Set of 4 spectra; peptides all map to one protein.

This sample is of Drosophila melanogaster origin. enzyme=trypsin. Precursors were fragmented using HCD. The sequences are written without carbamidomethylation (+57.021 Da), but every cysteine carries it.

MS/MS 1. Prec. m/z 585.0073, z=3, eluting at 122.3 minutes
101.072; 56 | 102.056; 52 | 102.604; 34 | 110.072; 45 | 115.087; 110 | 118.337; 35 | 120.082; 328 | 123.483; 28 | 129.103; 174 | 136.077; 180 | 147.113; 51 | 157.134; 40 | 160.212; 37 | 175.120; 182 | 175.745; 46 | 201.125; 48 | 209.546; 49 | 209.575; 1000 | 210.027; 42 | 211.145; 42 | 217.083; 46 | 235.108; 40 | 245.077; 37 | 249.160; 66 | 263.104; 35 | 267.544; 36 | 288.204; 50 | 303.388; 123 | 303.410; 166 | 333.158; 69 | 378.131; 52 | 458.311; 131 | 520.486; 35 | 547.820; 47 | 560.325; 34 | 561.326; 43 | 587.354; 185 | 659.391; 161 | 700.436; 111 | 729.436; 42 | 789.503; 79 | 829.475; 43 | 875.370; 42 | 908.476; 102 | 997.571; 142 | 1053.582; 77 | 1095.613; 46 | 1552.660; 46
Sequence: VKGFQVPPAELEAVLR (99%)
Ions assigned: F immonium = 120.08 | y5 = 587.35 | y1 = 175.12 | b6 = 659.39 | y9 = 997.57 | y4 = 458.31 | y6 = 700.44 | b10 = 1053.58 | internal GFQ = 333.16 | Q immonium = 101.07 | E immonium = 102.06 | y2 = 288.20 | y10++ = 547.82 | y7 = 829.48 | b2-NH3 = 211.15 | b5 = 560.33

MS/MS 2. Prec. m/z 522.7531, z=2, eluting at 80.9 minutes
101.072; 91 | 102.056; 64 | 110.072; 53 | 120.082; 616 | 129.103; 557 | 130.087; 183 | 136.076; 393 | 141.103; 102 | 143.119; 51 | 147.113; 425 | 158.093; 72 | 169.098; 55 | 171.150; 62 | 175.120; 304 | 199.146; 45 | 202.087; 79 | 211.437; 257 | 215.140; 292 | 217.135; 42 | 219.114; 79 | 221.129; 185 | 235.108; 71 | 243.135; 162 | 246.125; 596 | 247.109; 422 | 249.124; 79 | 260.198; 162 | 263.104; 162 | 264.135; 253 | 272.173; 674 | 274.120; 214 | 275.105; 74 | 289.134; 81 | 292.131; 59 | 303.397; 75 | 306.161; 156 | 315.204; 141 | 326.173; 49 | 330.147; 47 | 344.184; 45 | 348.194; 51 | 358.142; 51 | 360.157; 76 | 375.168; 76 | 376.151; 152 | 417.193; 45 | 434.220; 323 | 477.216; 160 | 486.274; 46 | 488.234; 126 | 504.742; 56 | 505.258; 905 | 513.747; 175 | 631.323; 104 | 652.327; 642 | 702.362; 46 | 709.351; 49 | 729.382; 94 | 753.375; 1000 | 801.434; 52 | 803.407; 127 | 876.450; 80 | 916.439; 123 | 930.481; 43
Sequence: QYTFAQMR (99%)
Ions assigned: y6 = 753.38 | y4 = 505.26 | y5 = 652.33 | F immonium = 120.08 | Y immonium = 136.08 | y3 = 434.22 | y1 = 175.12 | a2 = 264.14 | b2-H2O = 274.12 | internal TF-CO = 221.13 | p-H2O++ = 513.75 | y2 = 306.16 | b3-NH3 = 376.15 | y4-NH3 = 488.23 | y7 = 916.44 | a1 = 101.07 | y2-NH3 = 289.13 | internal TF = 249.12 | internal FA = 219.11 | b3-H2O = 375.17 | b2-NH3 = 275.11 | y1-NH3 = 158.09 | b2 = 292.13 | y3-NH3 = 417.19

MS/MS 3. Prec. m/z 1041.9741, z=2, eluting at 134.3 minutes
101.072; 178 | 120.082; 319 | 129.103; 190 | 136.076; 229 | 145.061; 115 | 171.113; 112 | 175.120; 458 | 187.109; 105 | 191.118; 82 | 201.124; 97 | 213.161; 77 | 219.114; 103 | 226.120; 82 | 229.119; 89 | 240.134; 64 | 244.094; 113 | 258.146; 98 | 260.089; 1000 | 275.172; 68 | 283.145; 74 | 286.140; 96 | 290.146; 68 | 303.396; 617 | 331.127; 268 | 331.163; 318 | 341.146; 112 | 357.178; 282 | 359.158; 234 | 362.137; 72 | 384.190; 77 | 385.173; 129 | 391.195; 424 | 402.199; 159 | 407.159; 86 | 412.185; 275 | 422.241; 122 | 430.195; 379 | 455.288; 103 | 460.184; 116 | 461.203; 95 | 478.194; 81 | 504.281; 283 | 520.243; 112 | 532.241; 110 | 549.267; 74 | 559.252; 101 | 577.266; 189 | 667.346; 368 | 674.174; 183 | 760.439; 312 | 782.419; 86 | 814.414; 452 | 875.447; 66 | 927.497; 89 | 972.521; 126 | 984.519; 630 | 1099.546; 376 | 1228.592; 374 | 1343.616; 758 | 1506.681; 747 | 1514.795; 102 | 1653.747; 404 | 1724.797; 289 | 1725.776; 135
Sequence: SGDVAFYDEDGLFYITDR (99%)
Ions assigned: b3 = 260.09 | y11 = 1343.62 | y12 = 1506.68 | y8 = 984.52 | y1 = 175.12 | y6 = 814.41 | y3 = 391.20 | y13 = 1653.75 | b5 = 430.20 | y9 = 1099.55 | y10 = 1228.59 | y5 = 667.35 | F immonium = 120.08 | a4 = 331.16 | y14 = 1724.80 | y4 = 504.28 | b5-H2O = 412.19 | b4 = 359.16 | Y immonium = 136.08 | b6 = 577.27 | a5 = 402.20 | b2 = 145.06 | internal VA = 171.11 | b4-H2O = 341.15 | internal AF = 219.11 | b6-H2O = 559.25 | internal DVA = 286.14 | y7 = 927.50 | internal AF-CO = 191.12 | a6 = 549.27 | y2 = 290.15

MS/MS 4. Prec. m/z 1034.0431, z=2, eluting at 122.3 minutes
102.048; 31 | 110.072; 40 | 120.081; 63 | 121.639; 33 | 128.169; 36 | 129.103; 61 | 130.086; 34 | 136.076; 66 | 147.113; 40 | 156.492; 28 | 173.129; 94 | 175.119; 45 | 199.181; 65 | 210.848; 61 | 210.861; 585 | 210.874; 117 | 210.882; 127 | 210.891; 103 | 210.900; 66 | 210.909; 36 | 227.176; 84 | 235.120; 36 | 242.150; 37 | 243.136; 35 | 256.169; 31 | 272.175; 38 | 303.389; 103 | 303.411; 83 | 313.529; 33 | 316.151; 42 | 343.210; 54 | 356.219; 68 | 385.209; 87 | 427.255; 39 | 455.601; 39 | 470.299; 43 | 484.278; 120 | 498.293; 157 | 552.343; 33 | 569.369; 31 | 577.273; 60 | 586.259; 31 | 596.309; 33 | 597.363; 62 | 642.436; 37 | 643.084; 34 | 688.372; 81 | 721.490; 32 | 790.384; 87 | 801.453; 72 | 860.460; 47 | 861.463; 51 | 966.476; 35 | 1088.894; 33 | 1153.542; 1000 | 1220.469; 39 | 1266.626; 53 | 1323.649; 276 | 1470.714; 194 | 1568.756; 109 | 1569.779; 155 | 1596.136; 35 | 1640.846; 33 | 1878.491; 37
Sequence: ILEAAVFGIPHEFNGEAPR (99%)
Ions assigned: y10 = 1153.54 | y12 = 1323.65 | y13 = 1470.71 | b5 = 498.29 | y14 = 1569.78 | y7 = 790.38 | internal LEAA = 385.21 | b2 = 227.18 | b8 = 801.45 | b3 = 356.22 | a2 = 199.18 | F immonium = 120.08 | b6 = 597.36 | y10++ = 577.27 | y3 = 343.21 | y11 = 1266.63 | y1 = 175.12 | a5 = 470.30 | H immonium = 110.07 | b4 = 427.26 | y2 = 272.18 | internal AAV = 242.15 | internal PH = 235.12 | internal LE = 243.14 | a6 = 569.37

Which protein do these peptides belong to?
Luciferin 4-monooxygenase (pdgy, Q9VXZ8).

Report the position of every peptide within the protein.
QYTFAQMR (102-109), SGDVAFYDEDGLFYITDR (476-493), VKGFQVPPAELEAVLR (500-515), ILEAAVFGIPHEFNGEAPR (520-538).

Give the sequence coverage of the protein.
Together they cover 61 out of 597 residues (10%).